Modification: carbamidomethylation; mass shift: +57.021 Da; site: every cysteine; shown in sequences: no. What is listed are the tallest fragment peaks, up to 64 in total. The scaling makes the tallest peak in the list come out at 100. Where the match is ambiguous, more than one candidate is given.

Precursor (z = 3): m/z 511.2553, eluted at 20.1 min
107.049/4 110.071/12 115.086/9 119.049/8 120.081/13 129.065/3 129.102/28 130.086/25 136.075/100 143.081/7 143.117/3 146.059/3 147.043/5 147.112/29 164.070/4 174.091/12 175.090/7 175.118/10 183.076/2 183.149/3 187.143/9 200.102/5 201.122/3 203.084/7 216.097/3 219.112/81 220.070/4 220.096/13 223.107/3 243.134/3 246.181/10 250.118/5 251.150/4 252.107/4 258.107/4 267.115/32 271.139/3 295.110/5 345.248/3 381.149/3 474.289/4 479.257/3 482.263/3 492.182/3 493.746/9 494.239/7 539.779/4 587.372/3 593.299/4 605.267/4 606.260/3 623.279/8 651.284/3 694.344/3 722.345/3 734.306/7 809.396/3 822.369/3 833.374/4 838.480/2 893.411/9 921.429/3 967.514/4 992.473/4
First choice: YMAAQENHLEVVK [almost certain]
Modifications: none
Elemental formula: C67H106N18O21S
Error: -3.9 ppm
Precursor neutral mass: 1530.744 Da
What each peak is: immonium H at 110.07, y1-H2O at 129.10, y1-NH3 at 130.09, immonium Y at 136.08, y1 at 147.11, y2 at 246.18, a2 at 267.12, internal AAQ at 271.14, b2 at 295.11, y3 at 345.25, internal ENH at 381.15, y4 at 474.29, internal HLEV at 479.26, y9-NH3++ at 539.78, y5 at 587.37, y7 at 838.48, y8 at 967.51

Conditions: Cleaved with trypsin. The peptide ions were fragmented by HCD; the mass spectrometer was Q Exactive HF.